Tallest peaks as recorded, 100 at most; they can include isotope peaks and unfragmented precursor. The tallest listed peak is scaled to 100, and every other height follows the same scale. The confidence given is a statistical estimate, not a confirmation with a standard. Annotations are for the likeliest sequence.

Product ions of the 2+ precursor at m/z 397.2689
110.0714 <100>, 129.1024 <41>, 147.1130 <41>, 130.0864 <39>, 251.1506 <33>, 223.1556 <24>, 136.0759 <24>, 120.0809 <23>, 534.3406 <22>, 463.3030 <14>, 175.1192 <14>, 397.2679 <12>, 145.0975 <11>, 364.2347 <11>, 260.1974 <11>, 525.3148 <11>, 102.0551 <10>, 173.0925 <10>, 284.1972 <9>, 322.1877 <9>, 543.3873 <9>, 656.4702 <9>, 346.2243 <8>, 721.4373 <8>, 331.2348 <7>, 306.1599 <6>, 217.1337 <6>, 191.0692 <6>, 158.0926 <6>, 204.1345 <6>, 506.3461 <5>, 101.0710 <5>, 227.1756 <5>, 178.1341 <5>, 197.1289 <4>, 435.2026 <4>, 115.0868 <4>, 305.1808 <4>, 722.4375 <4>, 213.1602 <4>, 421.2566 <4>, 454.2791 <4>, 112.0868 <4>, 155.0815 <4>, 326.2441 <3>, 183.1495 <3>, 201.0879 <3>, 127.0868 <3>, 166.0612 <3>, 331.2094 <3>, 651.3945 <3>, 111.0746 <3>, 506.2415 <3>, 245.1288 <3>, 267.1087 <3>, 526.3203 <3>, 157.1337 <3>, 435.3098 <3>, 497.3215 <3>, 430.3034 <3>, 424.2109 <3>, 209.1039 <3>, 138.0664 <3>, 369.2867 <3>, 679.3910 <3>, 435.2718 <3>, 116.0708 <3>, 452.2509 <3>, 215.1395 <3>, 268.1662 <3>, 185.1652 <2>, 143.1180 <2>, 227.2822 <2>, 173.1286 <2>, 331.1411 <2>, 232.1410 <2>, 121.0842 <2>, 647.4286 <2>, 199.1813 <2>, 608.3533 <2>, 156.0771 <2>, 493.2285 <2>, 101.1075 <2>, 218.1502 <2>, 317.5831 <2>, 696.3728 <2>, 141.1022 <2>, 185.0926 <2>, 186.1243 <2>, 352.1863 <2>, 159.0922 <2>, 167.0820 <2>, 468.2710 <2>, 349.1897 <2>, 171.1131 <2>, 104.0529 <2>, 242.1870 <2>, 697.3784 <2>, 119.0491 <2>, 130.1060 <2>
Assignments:
y1: 147.1130
y2: 260.1974
y3: 331.2348
y4: 430.3034
y5: 543.3873
y6: 656.4702
b2: 251.1506
b3: 364.2347
b4: 463.3030
b5: 534.3406
b6: 647.4286
y1-H2O: 129.1024
y1-NH3: 130.0864
y2-H2O: 242.1870
b3-H2O: 346.2243
a2: 223.1556
a4: 435.3098
a5: 506.3461
precursor++: 397.2679
int. VA-CO: 143.1180
int. VA: 171.1131
int. LV-CO: 185.1652
int. LL-CO: 199.1813
int. LV: 213.1602
int. LL: 227.1756
int. LVA: 284.1972
int. LLV: 326.2441
immonium K: 101.1075
immonium H: 110.0714
immonium H iso1: 111.0746
y1-H2O iso1: 130.1060
Suggested sequence: HLLVALK (confident, 99%)
Molecular formula: C38H68N10O8 | Calculated monoisotopic mass: 792.5222 Da | Error: +1.4 ppm | Backbone bonds with an ion: 6 of 6 | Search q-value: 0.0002 | Peptide ends: one end was not made by the enzyme

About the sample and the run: Cleaved with trypsin. MS/MS fragmentation: HCD.